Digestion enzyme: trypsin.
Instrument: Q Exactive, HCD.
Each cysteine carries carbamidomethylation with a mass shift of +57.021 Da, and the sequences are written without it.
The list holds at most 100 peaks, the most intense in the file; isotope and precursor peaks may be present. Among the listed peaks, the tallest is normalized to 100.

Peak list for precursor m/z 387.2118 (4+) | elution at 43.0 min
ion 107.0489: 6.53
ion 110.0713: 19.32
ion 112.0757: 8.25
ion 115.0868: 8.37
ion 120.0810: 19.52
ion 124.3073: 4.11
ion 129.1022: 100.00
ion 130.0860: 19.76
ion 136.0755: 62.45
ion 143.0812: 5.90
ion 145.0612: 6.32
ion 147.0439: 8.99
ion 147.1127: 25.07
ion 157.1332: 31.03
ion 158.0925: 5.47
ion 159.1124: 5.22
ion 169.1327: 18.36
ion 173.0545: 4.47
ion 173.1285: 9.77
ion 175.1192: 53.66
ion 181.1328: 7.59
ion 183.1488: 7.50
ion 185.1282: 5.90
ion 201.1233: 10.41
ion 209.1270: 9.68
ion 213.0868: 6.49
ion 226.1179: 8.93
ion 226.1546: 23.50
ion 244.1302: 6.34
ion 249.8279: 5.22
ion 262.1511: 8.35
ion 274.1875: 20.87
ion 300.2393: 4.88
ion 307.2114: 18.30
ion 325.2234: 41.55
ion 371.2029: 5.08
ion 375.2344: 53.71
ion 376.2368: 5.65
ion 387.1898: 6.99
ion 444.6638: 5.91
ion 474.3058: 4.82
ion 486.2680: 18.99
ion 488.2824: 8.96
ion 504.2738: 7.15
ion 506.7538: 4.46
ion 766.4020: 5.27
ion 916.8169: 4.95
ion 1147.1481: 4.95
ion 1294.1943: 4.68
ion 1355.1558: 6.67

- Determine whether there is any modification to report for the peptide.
  No, there is none to report.

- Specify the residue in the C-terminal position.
  R = arginine.

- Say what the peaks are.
  136.0755 (imm(Y)), 158.0925 (y1-NH3), 173.1285 (int. TV-CO), 175.1192 (y1), 201.1233 (int. TV), 209.1270 (b2-NH3), 213.0868 (int. PD), 226.1546 (b2), 244.1302 (y4-NH3 2+), 274.1875 (y2), 307.2114 (b3-H2O), 325.2234 (b3), 375.2344 (y3), 376.2368 (y3 isotope), 486.2680 (y4-H2O), 504.2738 (y4), 766.4020 (y6)

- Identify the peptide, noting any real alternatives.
  KPVPDDKYVETVR
Match confidence: almost certain
Other possibilities: n/a

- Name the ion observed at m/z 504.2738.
  Peak m/z 504.2738 -> y4: the last 4 residues (ETVR), charge 1+.

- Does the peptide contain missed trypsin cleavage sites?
  1, C-terminal to K7.

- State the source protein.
  glutathione transferase (LOC100190440, H0ZRL4), residues 205 to 217 (other genes whose proteins hold it: 1).

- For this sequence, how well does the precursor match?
  The theoretical value, m/z 387.2122, yields a relative error of -1.1 ppm.